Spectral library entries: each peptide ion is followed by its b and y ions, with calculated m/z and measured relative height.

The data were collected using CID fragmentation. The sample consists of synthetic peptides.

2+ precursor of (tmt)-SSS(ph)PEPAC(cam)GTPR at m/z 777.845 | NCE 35
272.172 [40] (y2)
317.202 [30] (b1)
373.219 [10] (y3)
404.234 [30] (b2)
430.241 [20] (y4)
571.233 [40] (b3)
590.271 [70] (y5)
668.285 [10] (b4)
758.361 [340] (y7)
797.328 [160] (b5)
965.418 [30] (b7)
984.457 [999] (y9)
1151.455 [10] (y10)
1238.487 [10] (y11)
1283.518 [20] (b10)
1380.570 [30] (b11)

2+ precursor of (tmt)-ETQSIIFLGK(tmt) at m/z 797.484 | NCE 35
376.276 [110] (y1)
546.381 [140] (y3)
675.351 [90] (b4)
788.435 [999] (b5)
901.519 [40] (b6)
919.618 [120] (y6)
1048.588 [70] (b7)
1218.693 [70] (b9)

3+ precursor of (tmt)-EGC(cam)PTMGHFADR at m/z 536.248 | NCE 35
175.119 [200] (y1)
181.095 [50] (y3++)
290.146 [20] (y2)
323.159 [330] (y5++)
351.670 [180] (y6++)
359.213 [30] (b1)
361.183 [210] (y3)
416.234 [60] (b2)
417.190 [150] (y7++)
467.714 [20] (y8++)
508.251 [679] (y4)
516.240 [330] (y9++)
550.247 [300] (b8++)
576.265 [769] (b3)
623.781 [190] (b9++)
624.766 [60] (y11++)
645.310 [330] (y5)
659.299 [90] (b10++)
673.318 [20] (b4)
702.332 [999] (y6)
716.813 [899] (b11++)
774.365 [340] (b5)
833.372 [370] (y7)
905.406 [150] (b6)
934.420 [60] (y8)
962.427 [270] (b7)
1031.473 [30] (y9)

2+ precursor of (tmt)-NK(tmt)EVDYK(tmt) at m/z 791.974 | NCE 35
344.213 [30] (b1)
376.276 [130] (y1)
377.221 [50] (y4++)
465.295 [10] (b4++)
522.808 [90] (b5++)
539.339 [859] (y2)
604.340 [40] (b6++)
620.371 [60] (y6++)
654.366 [60] (y3)
701.471 [60] (b2)
753.434 [70] (y4)
830.514 [80] (b3)
882.477 [60] (y5)
929.582 [60] (b4)
1044.609 [999] (b5)
1207.672 [60] (b6)
1239.735 [40] (y6)

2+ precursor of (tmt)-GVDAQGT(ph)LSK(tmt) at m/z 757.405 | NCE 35
287.192 [60] (b1)
376.276 [509] (y1)
386.260 [140] (b2)
407.717 [40] (y5++)
463.308 [290] (y2)
501.287 [999] (b3)
507.265 [50] (y7++)
564.779 [80] (y8++)
572.324 [160] (b4)
576.392 [569] (y3)
614.313 [40] (y9++)
700.383 [430] (b5)
814.427 [120] (y5)
938.418 [70] (b7)
942.486 [70] (y6)
1013.523 [470] (y7)
1128.550 [110] (y8)
1138.534 [80] (b9)
1227.618 [20] (y9)

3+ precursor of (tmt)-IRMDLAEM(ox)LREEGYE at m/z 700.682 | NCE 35
373.215 [999] (b4++)
429.757 [143] (b5++)
465.276 [71] (b6++)
529.797 [357] (b7++)
603.315 [143] (b8++)
621.769 [285] (y10++)
626.230 [143] (y5)
630.396 [285] (b3)
659.857 [71] (b9++)
858.507 [71] (b5)
866.950 [71] (b12++)
895.416 [214] (y7)
976.992 [143] (b14++)
1355.615 [143] (y11)

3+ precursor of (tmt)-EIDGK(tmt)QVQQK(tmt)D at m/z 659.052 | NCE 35
310.184 [10] (y3++)
359.213 [90] (b1)
472.297 [60] (b2)
487.777 [60] (y6++)
491.303 [100] (y2)
501.305 [90] (b5++)
565.335 [250] (b6++)
587.324 [599] (b3)
614.869 [839] (b7++)
619.361 [140] (y3)
644.345 [60] (b4)
678.898 [100] (b8++)
694.917 [999] (y8++)
742.927 [110] (b9++)
747.420 [80] (y4)
752.430 [80] (y9++)
808.972 [160] (y10++)
846.488 [80] (y5)
974.547 [30] (y6)
1129.662 [10] (b6)